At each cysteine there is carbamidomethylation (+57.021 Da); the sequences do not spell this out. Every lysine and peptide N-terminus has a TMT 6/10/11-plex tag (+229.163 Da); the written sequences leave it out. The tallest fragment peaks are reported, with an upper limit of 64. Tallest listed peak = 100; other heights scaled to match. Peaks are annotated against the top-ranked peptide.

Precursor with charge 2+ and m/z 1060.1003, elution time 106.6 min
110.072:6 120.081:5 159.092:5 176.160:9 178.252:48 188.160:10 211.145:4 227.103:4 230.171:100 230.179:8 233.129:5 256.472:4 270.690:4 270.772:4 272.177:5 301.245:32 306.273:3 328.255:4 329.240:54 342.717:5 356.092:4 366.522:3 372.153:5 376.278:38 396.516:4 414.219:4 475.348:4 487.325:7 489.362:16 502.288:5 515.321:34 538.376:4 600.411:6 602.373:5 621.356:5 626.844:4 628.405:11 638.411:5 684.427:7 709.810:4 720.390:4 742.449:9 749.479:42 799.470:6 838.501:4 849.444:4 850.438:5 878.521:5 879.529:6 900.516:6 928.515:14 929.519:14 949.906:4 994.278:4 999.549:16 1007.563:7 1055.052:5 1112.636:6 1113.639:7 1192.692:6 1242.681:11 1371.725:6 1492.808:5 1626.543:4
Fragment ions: 376.278: y1, 489.362: y2, 749.479: y4, 878.521: y5, 1007.563: y6, 329.240: b1, 515.321: b2, 628.405: b3, 742.449: b4, 799.470: b5, 928.515: b6, 999.549: b7, 1112.636: b8, 301.245: a1, 487.325: a2, 600.411: a3, 900.516: a6, 227.103: internal EP, 372.153: internal NGEA, 414.219: internal WIN, 159.092: imm W, 230.171: whole tag, 929.519: b6 13C, 1113.639: b8 13C
Sequences that fit: {"VWINGEAIEEPYLK": "almost certain, 99%"}
Modifications: only the fixed ones | Explained intensity: 65% | Cleavages seen: 12 of 13 | Residues the ladder does not order: P11-Y12

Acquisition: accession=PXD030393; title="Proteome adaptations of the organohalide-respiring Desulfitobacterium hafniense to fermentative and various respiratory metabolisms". Species: Desulfitobacterium hafniense DCB-2. Sample details: strain: DCB-2; material: cells; extract: OFF-Gel peptide fraction; fraction: 02. Enzyme used for proteolysis: trypsin. Instrument: Orbitrap Fusion Lumos, HCD.